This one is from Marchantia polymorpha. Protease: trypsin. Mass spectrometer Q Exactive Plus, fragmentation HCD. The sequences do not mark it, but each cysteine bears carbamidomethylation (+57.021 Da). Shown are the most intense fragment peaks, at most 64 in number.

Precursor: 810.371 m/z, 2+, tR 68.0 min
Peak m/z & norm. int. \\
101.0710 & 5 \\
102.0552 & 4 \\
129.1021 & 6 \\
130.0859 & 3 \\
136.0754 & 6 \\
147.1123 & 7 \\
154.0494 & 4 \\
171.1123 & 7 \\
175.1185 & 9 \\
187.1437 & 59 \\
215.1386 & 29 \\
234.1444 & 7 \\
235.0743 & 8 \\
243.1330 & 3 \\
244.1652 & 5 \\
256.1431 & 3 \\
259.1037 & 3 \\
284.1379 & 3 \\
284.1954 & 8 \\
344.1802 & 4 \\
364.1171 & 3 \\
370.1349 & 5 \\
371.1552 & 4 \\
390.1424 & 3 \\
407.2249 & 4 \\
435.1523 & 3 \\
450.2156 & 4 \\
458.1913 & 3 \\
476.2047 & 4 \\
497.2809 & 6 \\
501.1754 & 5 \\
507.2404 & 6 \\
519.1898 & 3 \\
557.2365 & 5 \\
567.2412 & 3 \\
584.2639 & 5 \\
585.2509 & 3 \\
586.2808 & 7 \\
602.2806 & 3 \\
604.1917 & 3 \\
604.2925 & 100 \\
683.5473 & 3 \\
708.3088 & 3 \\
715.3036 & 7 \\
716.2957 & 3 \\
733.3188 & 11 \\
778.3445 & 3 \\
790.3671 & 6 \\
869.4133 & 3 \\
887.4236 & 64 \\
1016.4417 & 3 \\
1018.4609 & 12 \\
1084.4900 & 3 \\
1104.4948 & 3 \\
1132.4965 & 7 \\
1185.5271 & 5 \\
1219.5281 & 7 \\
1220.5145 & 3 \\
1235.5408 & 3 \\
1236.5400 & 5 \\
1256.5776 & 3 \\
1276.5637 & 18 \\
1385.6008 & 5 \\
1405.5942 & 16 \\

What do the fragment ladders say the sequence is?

The precursor at m/z 810.371 with charge 2+ has a neutral mass of 1618.727 Da.

y series, reading in from the C-terminus, initial value water plus a proton (19.018):
y1 147.1123: +128.0945 = K
y2 234.1444: +87.0321 = S
y4 450.2156: +216.0712 = a mass that would fit D + T, or E + S
y5 507.2404: +57.0248 = G
y6 604.2925: +97.0521 = P
y7 790.3671: +186.0746 = W
y8 887.4236: +97.0565 = P
y9 1018.4609: +131.0373 = M
y10 1132.4965: +114.0356 = N
y11 1219.5281: +87.0316 = S
y12 1276.5637: +57.0356 = G
y13 1405.5942: +129.0305 = E
From the final y ion to the full peptide (MH+): 214.14 = a mass that would fit L/I + T

b series, read from the N-terminus, starting from a proton (1.007):
b2 215.1386: +214.1313 = a mass that would fit L/I + T
b3 344.1802: +129.0416 = E
b? 602.2806: +258.1004 = a mass that would fit E + E
b? 733.3188: +131.0382 = M
b? 1016.4417: +283.1229 = a mass that would fit P + W

Reading, N- to C-terminus: [214.1313 Da]EGSNMPWPG[216.0712 Da]SK (unresolved stretches are given as masses).

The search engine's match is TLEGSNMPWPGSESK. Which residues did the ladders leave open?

214.1313: TL, 214.132 by calculation
216.0712: SE, 216.075 by calculation
Calculated mass 1618.730 Da; observed 1618.727 Da.

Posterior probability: 0.99
Fragment assignments: 102.0552 is E immonium, 129.1021 is y1-H2O, 130.0859 is y1-NH3, 147.1123 is y1, 187.1437 is a2, 215.1386 is b2, 234.1444 is y2, 243.1330 is LE internal, 256.1431 is PW-CO internal, 259.1037 is GSN internal, 284.1379 is PW internal, 344.1802 is b3, 371.1552 is PGSE internal, 390.1424 is GSNM internal, 450.2156 is y4, 507.2404 is y5, 584.2639 is b6-H2O, 585.2509 is b6-NH3, 586.2808 is y6-H2O, 602.2806 is b6, 604.2925 is y6, 715.3036 is b7-H2O, 716.2957 is b7-NH3, 733.3188 is b7, 790.3671 is y7, 869.4133 is y8-H2O, 887.4236 is y8, 1016.4417 is b9, 1018.4609 is y9, 1132.4965 is y10, 1219.5281 is y11, 1276.5637 is y12, 1405.5942 is y13